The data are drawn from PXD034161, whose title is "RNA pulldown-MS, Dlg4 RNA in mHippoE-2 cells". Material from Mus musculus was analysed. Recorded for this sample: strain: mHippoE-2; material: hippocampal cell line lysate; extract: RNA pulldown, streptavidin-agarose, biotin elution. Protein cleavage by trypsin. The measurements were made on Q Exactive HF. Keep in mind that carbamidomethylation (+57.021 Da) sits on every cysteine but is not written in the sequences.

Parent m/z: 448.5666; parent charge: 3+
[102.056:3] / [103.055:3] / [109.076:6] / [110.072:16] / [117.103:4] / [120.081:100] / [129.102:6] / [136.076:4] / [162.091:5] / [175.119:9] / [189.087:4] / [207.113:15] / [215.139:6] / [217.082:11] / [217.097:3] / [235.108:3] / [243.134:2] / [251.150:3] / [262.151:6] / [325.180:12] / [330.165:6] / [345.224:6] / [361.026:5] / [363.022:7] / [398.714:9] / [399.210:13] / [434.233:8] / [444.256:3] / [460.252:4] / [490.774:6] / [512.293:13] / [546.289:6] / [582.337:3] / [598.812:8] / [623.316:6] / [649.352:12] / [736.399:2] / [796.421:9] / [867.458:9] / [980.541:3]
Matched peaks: y1 +R 175.119; y2 +S 262.151; y3 +H 399.210; y4 +L 512.293; y5 +H 649.352; y5 2+ 325.180; y6 +F 796.421; y6 2+ 398.714; y7 +A 867.458; y7 2+ 434.233; y8 +L 980.541; y8 2+ 490.774; y10 2+ +SE 598.812; b2 +FS 235.108; y9-H2O 2+ 546.289; b2-H2O 217.097; a2 207.113; int SE-CO 189.087; int EL-CO 215.139; int SE 217.082; int EL 243.134; int HL 251.150; int SEL 330.165; imm(E) 102.056; imm(H) 110.072; imm(F) 120.081
Leading candidate: FSELAFHLHSR
Posterior probability: 0.99
Modifications: none
Formula: C62H90N18O16
Precursor error: -0.2 ppm
Intensity explained: 82%
Backbone bonds with an ion: 10 of 10
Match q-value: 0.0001
Observed mass: 1342.678 Da